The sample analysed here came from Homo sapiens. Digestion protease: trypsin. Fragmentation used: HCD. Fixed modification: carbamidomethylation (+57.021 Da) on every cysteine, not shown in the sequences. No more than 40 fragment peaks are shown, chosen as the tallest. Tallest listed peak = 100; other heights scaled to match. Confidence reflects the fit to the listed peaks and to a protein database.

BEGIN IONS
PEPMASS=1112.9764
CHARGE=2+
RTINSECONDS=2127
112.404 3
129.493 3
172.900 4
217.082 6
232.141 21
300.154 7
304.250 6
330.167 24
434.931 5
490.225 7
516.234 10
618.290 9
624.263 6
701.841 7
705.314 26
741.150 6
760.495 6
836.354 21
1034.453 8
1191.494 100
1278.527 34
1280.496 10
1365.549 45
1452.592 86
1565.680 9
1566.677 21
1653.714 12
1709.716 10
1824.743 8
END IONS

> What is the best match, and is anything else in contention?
{"TDLAN[Deamidated]GSLSSSPEEMSGAEEGR": "firm"}

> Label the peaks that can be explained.
217.08 b2 | 232.14 y2 | 300.15 int(DLA) | 330.17 b3 | 490.23 y4 | 516.23 b5 | 618.29 y6 | 705.31 y7 | 836.35 y8 | 1034.45 b11 | 1191.49 y11 | 1278.53 y12 | 1365.55 y13 | 1452.59 y14 | 1565.68 y15 | 1709.72 y17 | 1824.74 y18

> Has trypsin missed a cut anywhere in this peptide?
No.

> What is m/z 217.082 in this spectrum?
m/z 217.082 is identified as b2, representing the first 2 residues (TD), charge 1+.